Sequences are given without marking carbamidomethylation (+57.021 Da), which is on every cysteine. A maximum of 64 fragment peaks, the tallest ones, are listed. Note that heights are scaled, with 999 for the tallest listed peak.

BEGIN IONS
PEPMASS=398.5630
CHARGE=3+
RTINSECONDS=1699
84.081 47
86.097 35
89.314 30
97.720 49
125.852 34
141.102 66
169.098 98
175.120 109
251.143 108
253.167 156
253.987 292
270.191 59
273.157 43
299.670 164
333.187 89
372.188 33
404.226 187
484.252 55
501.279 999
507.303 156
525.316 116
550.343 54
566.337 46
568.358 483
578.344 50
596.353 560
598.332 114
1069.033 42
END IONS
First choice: LRPASAPPAASR
Estimated probability: 0.99
Modifications: none
Molecular formula: C51H88N18O15
Calculated mass: 1192.6677 Da
Error: -0.4 ppm
Bonds covered: 7 of 11
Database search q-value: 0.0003
Protein match: Uncharacterized protein (CHLRE_06g254600v5, A0A2K3DM91)
Protein's organism: Chlamydomonas reinhardtii
Stretches of unproven order: L1-R2, P3-S5, A10-S11
Fragment assignments:
86.097 imm. L/I
141.102 int PA-CO
169.098 int PA
175.120 y1
251.143 y5^2
253.167 b2-NH3
270.191 b2
299.670 y6^2
333.187 y3
404.226 y4
484.252 y5-NH3
501.279 y5
507.303 b5-H2O
525.316 b5
568.358 a6
578.344 b6-H2O
596.353 b6
598.332 y6

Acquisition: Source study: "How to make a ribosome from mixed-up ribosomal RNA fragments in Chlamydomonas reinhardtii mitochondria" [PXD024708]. Species of origin: Chlamydomonas reinhardtii. The digesting enzyme was trypsin. MS/MS acquired on Q Exactive.